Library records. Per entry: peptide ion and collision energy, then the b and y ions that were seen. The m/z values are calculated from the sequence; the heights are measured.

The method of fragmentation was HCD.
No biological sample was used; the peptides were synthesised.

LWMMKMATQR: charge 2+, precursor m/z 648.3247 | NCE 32
m/z:175.119, y:0.18, ion:y(1)
m/z:300.171, y:0.99, ion:b(2)
m/z:303.178, y:0.03, ion:y(2)
m/z:367.703, y:0.09, ion:y(6)^2+
m/z:404.225, y:0.08, ion:y(3)
m/z:431.211, y:0.27, ion:b(3)
m/z:433.223, y:0.07, ion:y(7)^2+
m/z:475.262, y:0.26, ion:y(4)
m/z:498.743, y:0.43, ion:y(8)^2+
m/z:561.269, y:0.02, ion:b(9)^2+
m/z:562.252, y:0.04, ion:b(4)
m/z:591.783, y:0.43, ion:y(9)^2+
m/z:606.303, y:0.66, ion:y(5)
m/z:734.398, y:0.57, ion:y(6)
m/z:821.387, y:0.04, ion:b(6)
m/z:865.438, y:0.72, ion:y(7)
m/z:892.424, y:0.03, ion:b(7)
m/z:996.479, y:1.00, ion:y(8)
m/z:1182.558, y:0.04, ion:y(9)

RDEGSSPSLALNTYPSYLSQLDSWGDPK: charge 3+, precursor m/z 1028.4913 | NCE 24
m/z:147.113, y:0.02, ion:y(1)
m/z:244.166, y:0.55, ion:y(2)
m/z:359.193, y:0.09, ion:y(3)
m/z:401.178, y:0.01, ion:b(3)
m/z:416.214, y:0.15, ion:y(4)
m/z:458.199, y:0.01, ion:b(4)
m/z:465.220, y:0.07, ion:b(9)^2+
m/z:500.738, y:0.31, ion:b(10)^2+
m/z:545.231, y:0.04, ion:b(5)
m/z:557.280, y:0.23, ion:b(11)^2+
m/z:602.293, y:0.07, ion:y(5)
m/z:614.302, y:0.14, ion:b(12)^2+
m/z:632.263, y:0.18, ion:b(6)
m/z:664.826, y:0.89, ion:b(13)^2+
m/z:689.325, y:0.13, ion:y(6)
m/z:704.841, y:0.01, ion:y(12)^2+
m/z:746.357, y:0.15, ion:b(14)^2+
m/z:794.884, y:0.04, ion:b(15)^2+
m/z:796.883, y:0.76, ion:y(14)^2+
m/z:804.352, y:0.18, ion:y(7)
m/z:816.348, y:0.07, ion:b(8)
m/z:838.400, y:0.01, ion:b(16)^2+
m/z:878.415, y:0.17, ion:y(15)^2+
m/z:917.436, y:0.15, ion:y(8)
m/z:919.931, y:0.08, ion:b(17)^2+
m/z:928.939, y:0.03, ion:y(16)^2+
m/z:929.432, y:0.22, ion:b(9)
m/z:976.473, y:0.08, ion:b(18)^2+
m/z:985.960, y:0.01, ion:y(17)^2+
m/z:1000.469, y:0.42, ion:b(10)
m/z:1019.989, y:0.02, ion:b(19)^2+
m/z:1042.502, y:0.01, ion:y(18)^2+
m/z:1045.495, y:0.11, ion:y(9)
m/z:1084.019, y:0.02, ion:b(20)^2+
m/z:1113.553, y:0.34, ion:b(11)
m/z:1132.527, y:0.36, ion:y(10)
m/z:1134.563, y:0.04, ion:y(20)^2+
m/z:1140.561, y:0.04, ion:b(21)^2+
m/z:1198.074, y:0.05, ion:b(22)^2+
m/z:1226.605, y:0.02, ion:y(22)^2+
m/z:1227.596, y:0.16, ion:b(12)
m/z:1245.611, y:0.16, ion:y(11)
m/z:1328.644, y:0.16, ion:b(13)
m/z:1342.148, y:0.03, ion:y(25)^2+
m/z:1408.674, y:0.07, ion:y(12)
m/z:1420.654, y:0.03, ion:b(26)^2+
m/z:1491.707, y:0.48, ion:b(14)
m/z:1495.706, y:0.06, ion:y(13)
m/z:1592.759, y:1.00, ion:y(14)
m/z:1755.822, y:0.07, ion:y(15)
m/z:1856.870, y:0.03, ion:y(16)
m/z:1970.913, y:0.02, ion:y(17)

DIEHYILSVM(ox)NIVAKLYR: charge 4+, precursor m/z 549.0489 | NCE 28
m/z:175.119, y:0.03, ion:y(1)
m/z:229.118, y:0.09, ion:b(2)
m/z:325.703, y:0.02, ion:y(5)^2+
m/z:338.182, y:0.03, ion:y(2)
m/z:375.237, y:0.02, ion:y(6)^2+
m/z:386.187, y:0.04, ion:b(6)^2+
m/z:408.237, y:0.09, ion:y(10)^3+
m/z:437.248, y:0.08, ion:y(11)^3+
m/z:442.729, y:0.06, ion:b(7)^2+
m/z:451.266, y:0.05, ion:y(3)
m/z:474.943, y:0.05, ion:y(12)^3+
m/z:486.245, y:0.04, ion:b(8)^2+
m/z:488.801, y:0.09, ion:y(8)^2+
m/z:495.220, y:0.06, ion:b(4)
m/z:562.318, y:0.69, ion:y(9)^2+
m/z:579.361, y:0.05, ion:y(4)
m/z:611.852, y:0.29, ion:y(10)^2+
m/z:612.678, y:0.03, ion:y(15)^3+
m/z:655.368, y:1.00, ion:y(11)^2+
m/z:655.692, y:0.14, ion:y(16)^3+
m/z:658.283, y:0.36, ion:b(5)
m/z:711.911, y:0.37, ion:y(12)^2+
m/z:749.467, y:0.19, ion:y(6)
m/z:768.453, y:0.04, ion:y(13)^2+
m/z:771.367, y:0.57, ion:b(6)
m/z:849.984, y:0.05, ion:y(14)^2+
m/z:884.451, y:0.12, ion:b(7)
m/z:971.483, y:0.07, ion:b(8)
m/z:976.594, y:0.06, ion:y(8)

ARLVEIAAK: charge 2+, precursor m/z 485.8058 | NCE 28
m/z:147.113, y:0.58, ion:y(1)
m/z:218.150, y:0.47, ion:y(2)
m/z:228.146, y:0.04, ion:b(2)
m/z:289.187, y:0.21, ion:y(3)
m/z:341.716, y:0.04, ion:b(6)^2+
m/z:377.235, y:0.09, ion:b(7)^2+
m/z:402.271, y:0.15, ion:y(4)
m/z:412.753, y:0.03, ion:b(8)^2+
m/z:440.298, y:0.03, ion:b(4)
m/z:531.314, y:0.05, ion:y(5)
m/z:569.341, y:0.52, ion:b(5)
m/z:630.382, y:0.04, ion:y(6)
m/z:682.425, y:0.50, ion:b(6)
m/z:743.466, y:0.12, ion:y(7)
m/z:753.462, y:0.91, ion:b(7)
m/z:824.499, y:1.00, ion:b(8)

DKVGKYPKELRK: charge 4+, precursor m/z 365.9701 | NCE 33
m/z:147.113, y:0.06, ion:y(1)
m/z:208.653, y:0.14, ion:y(3)^2+
m/z:244.129, y:0.20, ion:b(2)
m/z:257.501, y:0.13, ion:y(6)^3+
m/z:264.661, y:0.03, ion:b(5)^2+
m/z:273.174, y:0.03, ion:y(4)^2+
m/z:303.214, y:0.08, ion:y(2)
m/z:306.180, y:0.02, ion:b(8)^3+
m/z:311.855, y:0.03, ion:y(7)^3+
m/z:337.221, y:0.17, ion:y(5)^2+
m/z:343.198, y:0.19, ion:b(3)
m/z:346.192, y:0.04, ion:b(6)^2+
m/z:373.561, y:0.09, ion:y(9)^3+
m/z:385.748, y:1.00, ion:y(6)^2+
m/z:394.719, y:0.02, ion:b(7)^2+
m/z:400.219, y:0.09, ion:b(4)
m/z:406.584, y:0.12, ion:y(10)^3+
m/z:416.298, y:0.34, ion:y(3)
m/z:438.922, y:0.01, ion:b(11)^3+
m/z:458.766, y:0.05, ion:b(8)^2+
m/z:467.279, y:0.26, ion:y(7)^2+
m/z:528.314, y:0.14, ion:b(5)
m/z:531.327, y:0.03, ion:y(8)^2+
m/z:545.341, y:0.76, ion:y(4)
m/z:559.838, y:0.27, ion:y(9)^2+
m/z:609.372, y:0.03, ion:y(10)^2+
m/z:673.436, y:0.36, ion:y(5)
m/z:691.377, y:0.01, ion:b(6)
m/z:770.488, y:0.28, ion:y(6)
m/z:933.552, y:0.04, ion:y(7)

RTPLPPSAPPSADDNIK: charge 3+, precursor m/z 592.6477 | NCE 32
m/z:147.113, y:0.06, ion:y(1)
m/z:260.197, y:0.01, ion:y(2)
m/z:283.176, y:0.10, ion:b(5)^2+
m/z:331.703, y:0.02, ion:b(6)^2+
m/z:374.240, y:0.04, ion:y(3)
m/z:375.219, y:0.02, ion:b(7)^2+
m/z:410.737, y:0.02, ion:b(8)^2+
m/z:430.211, y:0.20, ion:y(8)^2+
m/z:459.264, y:0.02, ion:b(9)^2+
m/z:468.293, y:0.50, ion:b(4)
m/z:478.738, y:1.00, ion:y(9)^2+
m/z:489.267, y:0.05, ion:y(4)
m/z:565.346, y:0.01, ion:b(5)
m/z:604.294, y:0.02, ion:y(5)
m/z:654.825, y:0.04, ion:y(13)^2+
m/z:675.331, y:0.04, ion:y(6)
m/z:749.430, y:0.11, ion:b(7)
m/z:762.363, y:0.09, ion:y(7)
m/z:820.468, y:0.55, ion:b(8)
m/z:859.416, y:0.42, ion:y(8)
m/z:956.468, y:0.30, ion:y(9)
m/z:1027.505, y:0.02, ion:y(10)
m/z:1114.537, y:0.02, ion:y(11)
m/z:1211.590, y:0.03, ion:y(12)

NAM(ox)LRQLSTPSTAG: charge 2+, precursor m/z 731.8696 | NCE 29
m/z:147.076, y:0.04, ion:y(2)
m/z:186.087, y:0.04, ion:b(2)
m/z:248.124, y:0.10, ion:y(3)
m/z:333.123, y:0.07, ion:b(3)
m/z:335.156, y:0.03, ion:y(4)
m/z:422.229, y:0.05, ion:b(7)^2+
m/z:432.209, y:0.68, ion:y(5)
m/z:446.207, y:0.01, ion:b(4)
m/z:465.745, y:0.03, ion:b(8)^2+
m/z:516.269, y:0.04, ion:b(9)^2+
m/z:533.257, y:0.09, ion:y(6)
m/z:564.795, y:0.03, ion:b(10)^2+
m/z:602.308, y:0.05, ion:b(5)
m/z:608.311, y:0.02, ion:b(11)^2+
m/z:620.289, y:0.02, ion:y(7)
m/z:658.835, y:0.01, ion:b(12)^2+
m/z:694.354, y:0.02, ion:b(13)^2+
m/z:730.366, y:0.05, ion:b(6)
m/z:843.451, y:0.26, ion:b(7)
m/z:930.483, y:0.19, ion:b(8)
m/z:1017.532, y:0.03, ion:y(10)
m/z:1031.530, y:1.00, ion:b(9)
m/z:1130.616, y:0.03, ion:y(11)
m/z:1215.615, y:0.08, ion:b(11)
m/z:1316.663, y:0.02, ion:b(12)

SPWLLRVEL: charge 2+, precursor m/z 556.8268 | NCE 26
m/z:132.102, y:0.11, ion:y(1)
m/z:185.092, y:0.38, ion:b(2)
m/z:261.145, y:0.04, ion:y(2)
m/z:360.213, y:0.05, ion:y(3)
m/z:371.171, y:0.41, ion:b(3)
m/z:377.224, y:0.06, ion:b(6)^2+
m/z:426.758, y:0.04, ion:b(7)^2+
m/z:464.784, y:0.33, ion:y(7)^2+
m/z:484.255, y:0.24, ion:b(4)
m/z:491.279, y:0.43, ion:b(8)^2+
m/z:513.311, y:0.86, ion:y(8)^2+
m/z:516.314, y:0.27, ion:y(4)
m/z:597.340, y:0.07, ion:b(5)
m/z:629.398, y:0.98, ion:y(5)
m/z:742.482, y:0.83, ion:y(6)
m/z:753.441, y:0.13, ion:b(6)
m/z:852.509, y:0.17, ion:b(7)
m/z:928.561, y:1.00, ion:y(7)
m/z:981.552, y:0.13, ion:b(8)
m/z:1025.614, y:0.02, ion:y(8)

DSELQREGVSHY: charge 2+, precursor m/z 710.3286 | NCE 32
m/z:182.081, y:0.03, ion:y(1)
m/z:203.066, y:0.11, ion:b(2)
m/z:319.140, y:0.67, ion:y(2)
m/z:332.109, y:0.21, ion:b(3)
m/z:406.172, y:0.35, ion:y(3)
m/z:445.193, y:0.07, ion:b(4)
m/z:458.212, y:0.02, ion:b(8)^2+
m/z:488.236, y:0.03, ion:y(8)^2+
m/z:505.241, y:0.02, ion:y(4)
m/z:544.778, y:0.11, ion:y(9)^2+
m/z:551.262, y:0.02, ion:b(10)^2+
m/z:562.262, y:0.12, ion:y(5)
m/z:573.251, y:0.02, ion:b(5)
m/z:609.299, y:0.07, ion:y(10)^2+
m/z:619.792, y:0.24, ion:b(11)^2+
m/z:652.815, y:0.25, ion:y(11)^2+
m/z:691.305, y:0.05, ion:y(6)
m/z:729.353, y:0.11, ion:b(6)
m/z:847.406, y:0.13, ion:y(7)
m/z:858.395, y:0.10, ion:b(7)
m/z:915.417, y:0.19, ion:b(8)
m/z:975.464, y:0.16, ion:y(8)
m/z:1014.485, y:0.51, ion:b(9)
m/z:1088.548, y:0.12, ion:y(9)
m/z:1101.517, y:1.00, ion:b(10)
m/z:1217.591, y:0.04, ion:y(10)
m/z:1238.576, y:0.04, ion:b(11)

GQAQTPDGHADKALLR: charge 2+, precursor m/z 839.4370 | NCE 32
m/z:175.119, y:0.12, ion:y(1)
m/z:186.087, y:0.24, ion:b(2)
m/z:257.124, y:0.16, ion:b(3)
m/z:288.203, y:0.04, ion:y(2)
m/z:385.183, y:0.04, ion:b(4)
m/z:401.287, y:0.04, ion:y(3)
m/z:472.324, y:0.06, ion:y(4)
m/z:486.231, y:0.16, ion:b(5)
m/z:490.785, y:0.08, ion:y(9)^2+
m/z:596.825, y:0.40, ion:y(11)^2+
m/z:600.419, y:0.28, ion:y(5)
m/z:647.349, y:0.24, ion:y(12)^2+
m/z:711.378, y:0.06, ion:y(13)^2+
m/z:715.446, y:0.08, ion:y(6)
m/z:746.897, y:0.28, ion:y(14)^2+
m/z:786.483, y:0.10, ion:y(7)
m/z:892.391, y:0.04, ion:b(9)
m/z:923.542, y:0.06, ion:y(8)
m/z:980.564, y:0.34, ion:y(9)
m/z:1078.455, y:0.06, ion:b(11)
m/z:1095.591, y:0.06, ion:y(10)
m/z:1192.643, y:1.00, ion:y(11)
m/z:1293.691, y:0.20, ion:y(12)
m/z:1421.750, y:0.04, ion:y(13)
m/z:1492.787, y:0.04, ion:y(14)
m/z:1503.755, y:0.04, ion:b(15)

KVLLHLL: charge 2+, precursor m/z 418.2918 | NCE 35
m/z:132.102, y:0.09, ion:y(1)
m/z:228.171, y:0.09, ion:b(2)
m/z:245.186, y:0.35, ion:y(2)
m/z:296.202, y:0.62, ion:b(5)^2+
m/z:341.255, y:0.08, ion:b(3)
m/z:352.745, y:0.06, ion:b(6)^2+
m/z:382.245, y:0.97, ion:y(3)
m/z:454.339, y:0.40, ion:b(4)
m/z:495.329, y:0.23, ion:y(4)
m/z:591.398, y:1.00, ion:b(5)
m/z:608.413, y:0.37, ion:y(5)
m/z:704.482, y:0.05, ion:b(6)
m/z:707.481, y:0.29, ion:y(6)

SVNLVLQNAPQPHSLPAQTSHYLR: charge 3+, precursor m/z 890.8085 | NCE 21
m/z:187.108, y:0.07, ion:b(2)
m/z:301.151, y:0.30, ion:b(3)
m/z:414.235, y:0.48, ion:b(4)
m/z:513.303, y:0.41, ion:b(5)
m/z:536.780, y:0.11, ion:y(9)^2+
m/z:626.387, y:0.15, ion:b(6)
m/z:753.894, y:0.22, ion:y(13)^2+
m/z:866.450, y:0.89, ion:y(15)^2+
m/z:868.489, y:0.07, ion:b(8)
m/z:901.968, y:0.33, ion:y(16)^2+
m/z:939.526, y:0.22, ion:b(9)
m/z:958.990, y:0.44, ion:y(17)^2+
m/z:1023.019, y:0.41, ion:y(18)^2+
m/z:1072.553, y:0.11, ion:y(9)
m/z:1079.561, y:1.00, ion:y(19)^2+
m/z:1129.095, y:0.33, ion:y(20)^2+
m/z:1185.637, y:0.07, ion:y(10)
m/z:1242.659, y:0.07, ion:y(22)^2+

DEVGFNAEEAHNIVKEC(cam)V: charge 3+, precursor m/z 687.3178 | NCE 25
m/z:245.077, y:0.80, ion:b(2)
m/z:278.117, y:0.05, ion:y(2)
m/z:344.145, y:0.14, ion:b(3)
m/z:401.167, y:0.07, ion:b(4)
m/z:407.159, y:0.04, ion:y(3)
m/z:499.758, y:0.01, ion:y(8)^2+
m/z:535.254, y:0.10, ion:y(4)
m/z:548.235, y:0.02, ion:b(5)
m/z:599.798, y:0.03, ion:y(10)^2+
m/z:634.323, y:0.05, ion:y(5)
m/z:664.319, y:0.07, ion:y(11)^2+
m/z:699.838, y:0.13, ion:y(12)^2+
m/z:747.407, y:0.01, ion:y(6)
m/z:756.859, y:0.27, ion:y(13)^2+
m/z:830.393, y:0.19, ion:y(14)^2+
m/z:858.904, y:1.00, ion:y(15)^2+
m/z:861.450, y:0.03, ion:y(7)
m/z:908.438, y:0.32, ion:y(16)^2+
m/z:998.509, y:0.02, ion:y(8)
m/z:1069.546, y:0.01, ion:y(9)

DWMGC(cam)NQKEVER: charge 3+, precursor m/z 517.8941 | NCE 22
m/z:302.114, y:0.25, ion:b(2)
m/z:433.154, y:0.02, ion:b(3)
m/z:531.753, y:0.02, ion:y(8)^2+
m/z:560.264, y:0.49, ion:y(9)^2+
m/z:625.784, y:1.00, ion:y(10)^2+